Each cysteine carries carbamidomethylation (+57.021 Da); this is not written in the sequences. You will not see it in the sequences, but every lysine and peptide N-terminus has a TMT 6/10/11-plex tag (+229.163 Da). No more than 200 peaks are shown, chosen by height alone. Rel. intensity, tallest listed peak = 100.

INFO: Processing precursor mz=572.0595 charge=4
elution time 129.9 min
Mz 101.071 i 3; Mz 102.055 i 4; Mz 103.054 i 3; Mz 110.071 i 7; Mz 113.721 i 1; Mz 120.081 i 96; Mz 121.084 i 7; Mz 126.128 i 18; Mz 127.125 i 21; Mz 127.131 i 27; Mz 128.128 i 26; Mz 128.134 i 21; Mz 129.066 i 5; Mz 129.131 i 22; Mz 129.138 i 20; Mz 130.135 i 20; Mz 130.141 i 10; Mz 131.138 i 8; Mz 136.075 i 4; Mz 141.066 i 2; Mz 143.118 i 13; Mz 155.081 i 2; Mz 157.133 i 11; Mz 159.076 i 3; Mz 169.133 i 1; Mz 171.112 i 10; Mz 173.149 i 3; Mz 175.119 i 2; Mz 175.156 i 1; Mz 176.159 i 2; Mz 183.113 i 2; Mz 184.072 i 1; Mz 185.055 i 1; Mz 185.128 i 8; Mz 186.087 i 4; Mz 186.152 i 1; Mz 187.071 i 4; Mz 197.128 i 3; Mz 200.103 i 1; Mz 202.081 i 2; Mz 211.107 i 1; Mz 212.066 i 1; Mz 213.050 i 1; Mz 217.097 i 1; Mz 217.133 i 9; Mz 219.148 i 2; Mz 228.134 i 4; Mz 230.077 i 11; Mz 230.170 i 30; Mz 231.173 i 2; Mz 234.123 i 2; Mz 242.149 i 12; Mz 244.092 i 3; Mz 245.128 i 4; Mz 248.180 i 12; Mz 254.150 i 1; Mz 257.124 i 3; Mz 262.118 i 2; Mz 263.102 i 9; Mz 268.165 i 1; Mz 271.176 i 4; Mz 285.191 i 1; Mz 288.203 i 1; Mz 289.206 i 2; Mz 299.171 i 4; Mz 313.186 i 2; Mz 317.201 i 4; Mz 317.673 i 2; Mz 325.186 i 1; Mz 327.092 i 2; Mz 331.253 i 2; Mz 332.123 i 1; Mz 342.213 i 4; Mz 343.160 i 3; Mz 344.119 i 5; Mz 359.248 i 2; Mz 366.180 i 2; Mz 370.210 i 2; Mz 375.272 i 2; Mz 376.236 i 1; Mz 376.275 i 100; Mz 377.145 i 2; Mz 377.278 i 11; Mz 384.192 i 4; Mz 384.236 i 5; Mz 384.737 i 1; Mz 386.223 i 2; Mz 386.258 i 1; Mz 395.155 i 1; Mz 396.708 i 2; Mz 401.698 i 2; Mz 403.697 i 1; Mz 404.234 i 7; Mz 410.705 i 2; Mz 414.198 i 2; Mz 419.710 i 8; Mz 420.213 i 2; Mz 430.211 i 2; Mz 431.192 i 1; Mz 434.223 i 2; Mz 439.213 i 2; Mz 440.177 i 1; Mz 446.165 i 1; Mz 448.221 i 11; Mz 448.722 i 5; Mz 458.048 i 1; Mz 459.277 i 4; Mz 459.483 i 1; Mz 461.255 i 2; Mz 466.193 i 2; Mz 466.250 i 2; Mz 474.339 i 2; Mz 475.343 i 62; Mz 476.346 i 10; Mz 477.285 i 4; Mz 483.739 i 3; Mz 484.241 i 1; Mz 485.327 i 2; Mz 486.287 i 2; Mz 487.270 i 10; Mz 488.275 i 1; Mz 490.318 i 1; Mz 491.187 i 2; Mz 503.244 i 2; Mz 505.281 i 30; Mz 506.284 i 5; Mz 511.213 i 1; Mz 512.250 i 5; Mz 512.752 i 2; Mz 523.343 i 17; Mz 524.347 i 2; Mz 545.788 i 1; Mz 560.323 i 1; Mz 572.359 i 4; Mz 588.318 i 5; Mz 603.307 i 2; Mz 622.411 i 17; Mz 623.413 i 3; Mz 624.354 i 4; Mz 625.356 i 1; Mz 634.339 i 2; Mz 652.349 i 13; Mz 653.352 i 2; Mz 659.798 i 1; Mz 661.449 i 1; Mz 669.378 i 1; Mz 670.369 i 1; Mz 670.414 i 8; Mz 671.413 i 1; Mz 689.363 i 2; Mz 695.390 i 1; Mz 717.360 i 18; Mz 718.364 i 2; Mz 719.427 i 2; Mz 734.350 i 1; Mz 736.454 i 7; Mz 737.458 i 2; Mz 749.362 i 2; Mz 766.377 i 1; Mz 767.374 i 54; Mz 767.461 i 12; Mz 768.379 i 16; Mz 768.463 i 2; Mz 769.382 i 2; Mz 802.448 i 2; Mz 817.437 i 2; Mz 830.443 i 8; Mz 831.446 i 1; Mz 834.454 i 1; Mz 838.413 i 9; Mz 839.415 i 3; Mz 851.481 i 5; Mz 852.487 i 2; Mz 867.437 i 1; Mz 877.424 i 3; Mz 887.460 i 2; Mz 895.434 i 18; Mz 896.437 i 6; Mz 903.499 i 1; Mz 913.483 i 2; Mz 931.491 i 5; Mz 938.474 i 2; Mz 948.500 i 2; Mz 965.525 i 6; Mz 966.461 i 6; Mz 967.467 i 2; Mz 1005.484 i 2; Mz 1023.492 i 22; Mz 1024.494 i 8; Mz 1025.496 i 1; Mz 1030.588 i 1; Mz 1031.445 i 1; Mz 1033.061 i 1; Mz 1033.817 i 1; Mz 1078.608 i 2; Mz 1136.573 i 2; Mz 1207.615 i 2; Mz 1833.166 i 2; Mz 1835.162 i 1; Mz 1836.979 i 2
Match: SSTFDAGAGIALNDNFVK
P(correct): 99%
Formula: C96[13C]8H163N23[15N]2O32 | Calculated monoisotopic mass: 2284.2105 Da | Matched intensity: 75% | Bond coverage: 16 of 17 | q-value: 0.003 | Neutral mass: 2284.209 Da | Termini: one end was not made by the enzyme
Peak annotations: 101.071 = internal-AG-28 | 120.081 = imm F | 121.084 = imm F iso1 | 126.128 = reporter ion | 127.125 = reporter ion | 127.131 = reporter ion | 128.128 = reporter ion | 128.134 = reporter ion | 129.066 = internal-AG | 129.131 = reporter ion | 129.138 = reporter ion | 130.135 = reporter ion | 130.141 = reporter ion | 131.138 = reporter ion | 143.118 = internal-GI-28 | 157.133 = internal-IA-28 | 159.076 = internal-DA-28 | 171.112 = internal-GI | 185.128 = internal-IA | 186.087 = internal-GAG | 187.071 = internal-DA | 200.103 = internal-AGA | 202.081 = internal-ND-28 | 228.134 = internal-LN | 230.077 = internal-ND | 230.170 = tag ion | 231.173 = tag ion iso1 | 234.123 = internal-NF-28 | 242.149 = internal-AGI | 244.092 = internal-DAG | 257.124 = internal-AGAG | 262.118 = internal-NF | 263.102 = internal-FD | 289.206 = a1 | 299.171 = internal-ALN | 313.186 = internal-AGIA | 317.201 = b1 | 343.160 = internal-LND | 344.119 = internal-NDN | 359.248 = y1-17 | 376.236 = a2 | 376.275 = y1 | 377.145 = internal-DNF | 377.278 = y1 iso1 | 386.223 = b2-18 | 404.234 = b2 | 414.198 = internal-ALND | 475.343 = y2 | 476.346 = y2 iso1 | 477.285 = a3 | 487.270 = b3-18 | 488.275 = b3-18 iso1 | 491.187 = internal-NDNF | 505.281 = b3 | 506.284 = b3 iso1 | 622.411 = y3 | 623.413 = y3 iso1 | 624.354 = a4 | 625.356 = a4 iso1 | 634.339 = b4-18 | 652.349 = b4 | 653.352 = b4 iso1 | 719.427 = y4-17 | 736.454 = y4 | 737.458 = y4 iso1 | 749.362 = b5-18 | 767.374 = b5 | 768.379 = b5 iso1 | 769.382 = b5 iso2 | 817.437 = y14^2 | 834.454 = y5-17 | 838.413 = b6 | 839.415 = b6 iso1 | 851.481 = y5 | 852.487 = y5 iso1 | 867.437 = a7 | 877.424 = b7-18 | 895.434 = b7 | 896.437 = b7 iso1 | 948.500 = y6-17 | 965.525 = y6 | 1005.484 = b9-18 | 1023.492 = b9 | 1024.494 = b9 iso1 | 1025.496 = b9 iso2 | 1078.608 = y7 | 1136.573 = b10 | 1207.615 = b11

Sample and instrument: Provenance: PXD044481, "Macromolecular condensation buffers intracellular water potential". Sample from Mus musculus. Experimental condition: material: primary lung fibroblasts; tmt channels: control, hypoosmotic, hyperosmotic, low temperature, high temperature (duplicates) mixed in one run. The protein sample was treated with trypsin for digestion. The instrument was Q Exactive, and the fragmentation method was HCD.